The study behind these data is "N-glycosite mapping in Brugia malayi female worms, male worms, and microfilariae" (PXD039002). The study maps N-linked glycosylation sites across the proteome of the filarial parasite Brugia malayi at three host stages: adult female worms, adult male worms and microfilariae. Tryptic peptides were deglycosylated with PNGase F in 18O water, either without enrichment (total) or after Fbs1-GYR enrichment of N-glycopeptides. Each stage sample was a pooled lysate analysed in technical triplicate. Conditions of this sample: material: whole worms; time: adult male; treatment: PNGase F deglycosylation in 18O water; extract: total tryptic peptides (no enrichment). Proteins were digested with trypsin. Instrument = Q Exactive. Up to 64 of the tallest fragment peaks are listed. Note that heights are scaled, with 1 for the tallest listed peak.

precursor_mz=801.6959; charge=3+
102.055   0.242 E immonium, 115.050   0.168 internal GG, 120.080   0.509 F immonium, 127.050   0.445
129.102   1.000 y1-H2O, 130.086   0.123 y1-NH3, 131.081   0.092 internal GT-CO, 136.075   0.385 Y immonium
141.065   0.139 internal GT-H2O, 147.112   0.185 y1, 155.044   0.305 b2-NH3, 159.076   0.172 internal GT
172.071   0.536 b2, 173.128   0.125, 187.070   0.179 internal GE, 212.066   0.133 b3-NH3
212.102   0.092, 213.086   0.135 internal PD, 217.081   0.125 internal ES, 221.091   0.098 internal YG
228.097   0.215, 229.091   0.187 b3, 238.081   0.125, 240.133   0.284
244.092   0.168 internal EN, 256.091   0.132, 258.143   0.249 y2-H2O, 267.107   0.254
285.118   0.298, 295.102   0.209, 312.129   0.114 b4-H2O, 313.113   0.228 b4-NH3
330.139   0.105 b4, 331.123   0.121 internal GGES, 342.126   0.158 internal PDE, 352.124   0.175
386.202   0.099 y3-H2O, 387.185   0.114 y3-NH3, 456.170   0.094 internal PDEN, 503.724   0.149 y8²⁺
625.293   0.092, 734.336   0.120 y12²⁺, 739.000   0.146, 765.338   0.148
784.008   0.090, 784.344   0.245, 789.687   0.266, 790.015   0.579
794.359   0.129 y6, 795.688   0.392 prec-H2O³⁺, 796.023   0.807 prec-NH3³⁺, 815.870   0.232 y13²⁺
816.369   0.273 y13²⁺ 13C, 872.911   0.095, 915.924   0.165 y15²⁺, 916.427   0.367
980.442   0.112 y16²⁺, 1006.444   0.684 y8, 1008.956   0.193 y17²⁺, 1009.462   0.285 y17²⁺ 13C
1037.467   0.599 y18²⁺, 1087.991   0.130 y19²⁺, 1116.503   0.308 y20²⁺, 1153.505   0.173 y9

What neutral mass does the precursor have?
Subtract 1.00728 from the m/z and multiply the result by 3: 2402.066 Da.

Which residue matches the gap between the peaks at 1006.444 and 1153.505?
With a residue mass of 147.068, phenylalanine (F) matches the gap of 147.061.

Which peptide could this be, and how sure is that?
- GNGTGGESIYGEKFPDENFQEK (very high, 99%)

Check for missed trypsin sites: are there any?
1 skipped, after K13.

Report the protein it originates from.
Peptidyl-prolyl cis-trans isomerase (Bm1_55850, A0A0J9XUF2), residues 77 to 98.

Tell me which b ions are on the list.
b2, b3 and b4.

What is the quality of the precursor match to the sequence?
The m/z calculates to 801.6960, so the error is -0.2 ppm.